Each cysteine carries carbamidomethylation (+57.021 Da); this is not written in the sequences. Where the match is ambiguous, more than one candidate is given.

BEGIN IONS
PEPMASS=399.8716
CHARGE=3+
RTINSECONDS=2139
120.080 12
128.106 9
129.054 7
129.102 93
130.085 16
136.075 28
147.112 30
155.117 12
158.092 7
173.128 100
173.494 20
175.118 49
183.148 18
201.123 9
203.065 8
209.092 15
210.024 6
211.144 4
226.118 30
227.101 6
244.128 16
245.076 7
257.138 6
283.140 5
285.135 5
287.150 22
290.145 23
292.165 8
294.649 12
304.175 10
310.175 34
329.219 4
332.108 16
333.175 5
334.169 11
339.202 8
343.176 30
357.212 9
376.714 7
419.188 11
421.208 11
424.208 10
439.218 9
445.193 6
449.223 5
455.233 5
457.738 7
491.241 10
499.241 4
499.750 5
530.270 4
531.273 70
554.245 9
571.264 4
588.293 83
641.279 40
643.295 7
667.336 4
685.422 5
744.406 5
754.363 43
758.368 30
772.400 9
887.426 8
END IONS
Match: TVDKLSDEYK
Reliability: 99%
Other contenders: none close
Molecular formula: C52H84N12O20
Calculated monoisotopic mass: 1196.5925 Da
Backbone bonds with an ion: 7 of 9
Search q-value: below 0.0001
Protein's organism: Mus musculus
Order not fixed by the main ion series: T1-V2, D3-K4
Fragment ions: 129.102 = y1-H2O, 130.085 = y1-NH3, 136.075 = imm Y, 147.112 = y1, 173.128 = a2, 201.123 = b2, 292.165 = y2-H2O, 310.175 = y2, 329.219 = KLS internal, 332.108 = SDE internal, 357.212 = DKL internal, 421.208 = y3-H2O, 439.218 = y3, 445.193 = LSDE internal, 499.241 = y8(2+), 554.245 = y4, 641.279 = y5, 754.363 = y6

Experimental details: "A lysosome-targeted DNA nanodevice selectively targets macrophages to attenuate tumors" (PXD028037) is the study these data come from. The sample is from Mus musculus. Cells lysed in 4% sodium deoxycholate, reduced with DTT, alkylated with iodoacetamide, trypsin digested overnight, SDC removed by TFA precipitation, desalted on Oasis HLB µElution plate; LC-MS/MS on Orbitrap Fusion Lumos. Digestion protease: trypsin. Which instrument and fragmentation? Orbitrap Fusion Lumos and HCD.